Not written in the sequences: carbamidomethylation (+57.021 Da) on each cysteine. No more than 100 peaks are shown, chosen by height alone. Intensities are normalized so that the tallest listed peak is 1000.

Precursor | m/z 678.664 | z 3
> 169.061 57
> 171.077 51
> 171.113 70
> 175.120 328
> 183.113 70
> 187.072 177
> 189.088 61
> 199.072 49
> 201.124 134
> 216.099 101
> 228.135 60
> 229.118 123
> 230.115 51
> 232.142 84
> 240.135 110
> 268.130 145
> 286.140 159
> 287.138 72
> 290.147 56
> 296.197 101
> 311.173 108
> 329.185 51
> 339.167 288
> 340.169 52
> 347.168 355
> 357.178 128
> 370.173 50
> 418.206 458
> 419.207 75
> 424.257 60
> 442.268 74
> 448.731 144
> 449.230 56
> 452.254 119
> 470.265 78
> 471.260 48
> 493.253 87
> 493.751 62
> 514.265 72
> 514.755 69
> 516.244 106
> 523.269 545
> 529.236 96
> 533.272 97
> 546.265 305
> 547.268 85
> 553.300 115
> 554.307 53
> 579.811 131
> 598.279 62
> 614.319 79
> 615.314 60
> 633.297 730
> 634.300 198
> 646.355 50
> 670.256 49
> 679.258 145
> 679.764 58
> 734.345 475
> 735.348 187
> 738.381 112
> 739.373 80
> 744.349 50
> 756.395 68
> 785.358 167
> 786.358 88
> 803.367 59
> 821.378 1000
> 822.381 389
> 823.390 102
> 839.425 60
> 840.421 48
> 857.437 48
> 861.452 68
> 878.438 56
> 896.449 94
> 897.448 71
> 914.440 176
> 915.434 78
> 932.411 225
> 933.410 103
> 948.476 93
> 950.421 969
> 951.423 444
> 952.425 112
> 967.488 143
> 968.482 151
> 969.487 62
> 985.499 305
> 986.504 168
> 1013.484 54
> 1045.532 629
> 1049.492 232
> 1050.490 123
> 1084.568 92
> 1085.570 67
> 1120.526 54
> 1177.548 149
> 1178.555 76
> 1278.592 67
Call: EGVALTNATGAVESTSQAGDR (confidence 99%)
Modified residues: none
Calculated mass: 2032.9661 Da
Backbone bonds with an ion: 17 of 20
Protein: Protein kinase C and casein kinase substrate in neurons protein 1 (PACSIN1, Q9BY11)
Residues: 324-344
Stretches of unproven order: E1-G2, T6-A8
Peaks accounted for: 169.061 [b2-H2O]; 171.077 [int. ST-H2O]; 171.113 [int. VA]; 175.120 [y1]; 187.072 [b2]; 189.088 [int. ST]; 201.124 [int. VE-CO]; 216.099 [int. TN]; 228.135 [int. GVA]; 229.118 [int. VE]; 230.115 [int. ATG]; 268.130 [b3-H2O]; 286.140 [b3]; 287.138 [int. TNA]; 290.147 [y2]; 329.185 [a4]; 339.167 [b4-H2O]; 340.169 [b4-H2O isotope]; 347.168 [y3]; 357.178 [b4]; 418.206 [y4]; 419.207 [y4 isotope]; 442.268 [a5]; 452.254 [b5-H2O]; 470.265 [b5]; 516.244 [y10-H2O++]; 529.236 [y5-NH3]; 546.265 [y5]; 547.268 [y5 isotope]; 553.300 [b6-H2O]; 554.307 [b6-H2O isotope]; 633.297 [y6]; 634.300 [y6 isotope]; 734.345 [y7]; 735.348 [y7 isotope]; 738.381 [b8-H2O]; 756.395 [b8]; 803.367 [y8-H2O]; 821.378 [y8]; 822.381 [y8 isotope]; 823.390 [y8 2nd isotope]; 839.425 [b9-H2O]; 857.437 [b9]; 896.449 [b10-H2O]; 897.448 [b10-H2O isotope]; 932.411 [y9-H2O]; 933.410 [y9-H2O isotope]; 950.421 [y9]; 951.423 [y9 isotope]; 952.425 [y9 2nd isotope]; 967.488 [b11-H2O]; 985.499 [b11]; 986.504 [b11 isotope]; 1049.492 [y10]; 1050.490 [y10 isotope]; 1084.568 [b12]; 1085.570 [b12 isotope]; 1120.526 [y11]; 1177.548 [y12]; 1178.555 [y12 isotope]; 1278.592 [y13]

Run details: The sample was obtained from Homo sapiens. Tandem mass spectra were obtained by HCD.